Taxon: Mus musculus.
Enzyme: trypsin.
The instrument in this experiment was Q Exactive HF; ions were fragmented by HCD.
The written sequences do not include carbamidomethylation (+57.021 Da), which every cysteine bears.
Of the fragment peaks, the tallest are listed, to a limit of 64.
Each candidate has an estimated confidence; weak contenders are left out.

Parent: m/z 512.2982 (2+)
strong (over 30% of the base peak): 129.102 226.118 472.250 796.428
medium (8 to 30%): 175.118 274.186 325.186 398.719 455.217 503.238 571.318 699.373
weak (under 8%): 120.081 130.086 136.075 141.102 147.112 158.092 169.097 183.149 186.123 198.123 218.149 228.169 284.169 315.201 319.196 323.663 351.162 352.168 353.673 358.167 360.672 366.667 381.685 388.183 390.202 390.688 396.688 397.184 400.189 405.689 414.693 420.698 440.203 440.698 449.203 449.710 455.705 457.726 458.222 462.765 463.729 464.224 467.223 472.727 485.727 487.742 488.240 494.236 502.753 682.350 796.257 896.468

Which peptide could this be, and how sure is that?
VKPQVPAER
P(correct): 0.99

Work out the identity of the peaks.
158.092	y1-NH3
175.118	y1
228.169	b2
325.186	internal PQV
358.167	y3-NH3
390.202	y7-NH3^2
398.719	y7^2
462.765	y8^2
472.250	y4
571.318	y5
682.350	y6-NH3
699.373	y6
796.428	y7